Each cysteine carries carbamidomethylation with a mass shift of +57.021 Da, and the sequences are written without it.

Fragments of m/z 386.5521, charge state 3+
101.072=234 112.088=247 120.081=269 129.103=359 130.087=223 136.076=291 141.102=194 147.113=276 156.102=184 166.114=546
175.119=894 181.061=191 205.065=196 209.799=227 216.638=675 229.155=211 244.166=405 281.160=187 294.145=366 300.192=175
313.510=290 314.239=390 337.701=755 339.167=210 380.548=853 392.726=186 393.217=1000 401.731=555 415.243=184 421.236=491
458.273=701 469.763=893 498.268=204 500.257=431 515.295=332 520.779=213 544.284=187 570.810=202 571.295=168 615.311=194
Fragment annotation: 175.12 is y1+ +R | 166.11 is y2++ +R | 216.64 is y3++ +T | 281.16 is y4++ +E | 337.70 is y5++ +L | 401.73 is y6++ +Q | 458.27 is y7++ +L | 515.30 is y8++ +N | 415.24 is y3-NH3+ | 544.28 is y4-NH3+ | 392.73 is y6-H2O++ | 393.22 is y6-NH3++ | 339.17 is b3-NH3+ | 101.07 is a1+ | 380.55 is precursor-H2O+++ | 112.09 is R-NH3 immonium
Plausible peptides:
  QNLQLETRR [99%]
Modified residues: none | Chemical formula: C47H84N18O16 | Calculated mass: 1156.6313 Da | Protein match: Periplakin (PPL, O60437) | Taxon: Homo sapiens | Stretches of unproven order: none

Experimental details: The sample comes from Homo sapiens. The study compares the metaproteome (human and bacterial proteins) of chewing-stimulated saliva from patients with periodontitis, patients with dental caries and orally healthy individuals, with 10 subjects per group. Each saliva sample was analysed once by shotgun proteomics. Experimental condition: material: stimulated saliva; extract: LysC and trypsin digest; method: nano-LC C18 reversed phase, Q Exactive HF, top12 DDA HCD. Proteins were proteolysed with trypsin. Frag. method: HCD.